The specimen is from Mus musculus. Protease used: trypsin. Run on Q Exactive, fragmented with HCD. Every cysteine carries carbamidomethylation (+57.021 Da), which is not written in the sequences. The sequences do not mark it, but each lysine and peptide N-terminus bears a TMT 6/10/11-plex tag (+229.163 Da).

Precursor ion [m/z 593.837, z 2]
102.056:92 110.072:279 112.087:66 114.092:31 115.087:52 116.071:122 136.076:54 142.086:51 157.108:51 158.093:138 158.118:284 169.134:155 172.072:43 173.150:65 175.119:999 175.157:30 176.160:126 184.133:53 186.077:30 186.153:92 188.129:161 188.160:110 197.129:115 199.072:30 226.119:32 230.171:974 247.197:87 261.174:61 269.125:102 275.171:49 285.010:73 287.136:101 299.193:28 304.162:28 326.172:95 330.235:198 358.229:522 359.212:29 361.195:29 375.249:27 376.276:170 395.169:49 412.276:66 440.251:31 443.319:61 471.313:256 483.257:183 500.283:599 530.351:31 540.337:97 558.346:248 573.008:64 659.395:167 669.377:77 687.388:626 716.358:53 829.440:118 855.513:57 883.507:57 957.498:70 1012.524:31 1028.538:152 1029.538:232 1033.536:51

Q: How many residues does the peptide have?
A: The peptide has 8 residues.

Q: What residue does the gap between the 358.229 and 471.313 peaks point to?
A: The spacing comes out at 113.084. That corresponds to leucine or isoleucine (L/I), residue mass 113.084.

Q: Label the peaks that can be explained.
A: 175.119: y1+ +R | 304.162: y2+ +E | 500.283: y4+ +PV | 716.358: y6+ +SE | 829.440: y7+ +L | 358.229: b1+ +Q | 471.313: b2+ +L | 558.346: b3+ +S | 687.388: b4+ +E | 883.507: b6+ +PV | 157.108: y1-H2O+ | 158.093: y1-NH3+ | 287.136: y2-NH3+ | 483.257: y4-NH3+ | 540.337: b3-H2O+ | 669.377: b4-H2O+ | 330.235: a1+ | 443.319: a2+ | 530.351: a3+ | 659.395: a4+ | 855.513: a6+ | 169.134: int. PV-CO | 197.129: int. PV | 326.172: int. EPV | 102.056: Imm-E | 112.087: Imm-R-NH3 | 230.171: intact tag

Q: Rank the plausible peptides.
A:
#1 QLSEPVER, 0.99

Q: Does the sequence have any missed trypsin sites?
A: None.

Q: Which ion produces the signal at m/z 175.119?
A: m/z 175.119 is labelled y1+, which refers to the last residue (R), charge 1+.